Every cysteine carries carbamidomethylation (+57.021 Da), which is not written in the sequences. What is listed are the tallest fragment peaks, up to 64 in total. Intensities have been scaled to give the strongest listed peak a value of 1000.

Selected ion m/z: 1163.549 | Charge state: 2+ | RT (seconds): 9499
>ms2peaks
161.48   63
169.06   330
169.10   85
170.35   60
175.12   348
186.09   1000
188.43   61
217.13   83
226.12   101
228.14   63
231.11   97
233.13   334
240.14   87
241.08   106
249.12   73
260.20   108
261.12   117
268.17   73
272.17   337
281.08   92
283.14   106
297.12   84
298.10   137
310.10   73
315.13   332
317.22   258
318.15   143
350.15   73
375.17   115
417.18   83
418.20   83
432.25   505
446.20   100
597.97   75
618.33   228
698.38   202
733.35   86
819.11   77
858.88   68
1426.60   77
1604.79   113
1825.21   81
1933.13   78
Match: GQEFPYGGAGTTWLQDWN[+0.9840]GIK - fairly confident
Modified residues: deamidation on N18
Molecular formula: C107H148N26O33
Intensity explained: 59%
Bonds covered: 8 of 20
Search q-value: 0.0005
Protein match: 5'-nucleotidase (CHLRE_03g180450v5, A0A2K3DXP6)
Species: Chlamydomonas reinhardtii
Precursor neutral mass: 2325.083 Da
Ions assigned: 260.20 y2 +IK, 317.22 y3 +G, 432.25 y4 +N[+0.9840], 618.33 y5 +W, 733.35 y6 +D, 1604.79 y15, 186.09 b2 +GQ, 315.13 b3 +E, 169.06 b2-NH3, 297.12 b3-H2O, 298.10 b3-NH3, 233.13 PY-CO internal, 261.12 PY internal, 318.15 PYG internal, 375.17 PYGG internal, 446.20 GTTW internal

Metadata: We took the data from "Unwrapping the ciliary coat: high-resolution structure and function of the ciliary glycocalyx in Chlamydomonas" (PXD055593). Origin (species): Chlamydomonas reinhardtii. The study characterises the ciliary glycocalyx of Chlamydomonas reinhardtii, whose main component is the mucin-like glycoprotein FMG1B, using cryo-EM, cryo-ET and proteomics, and compares wild type with fmg1b and fmg1a-fmg1b mutants. The runs deposited here are in-source CID LC-MS/MS analyses of isolated cilia from the wild-type strain, used to identify N-glycosites of FMG1B. Recorded for this sample: strain: M32; genotype: wild type; material: isolated cilia. Proteolysis: trypsin. The fragmentation method was HCD, and the measurements were made on Q Exactive HF.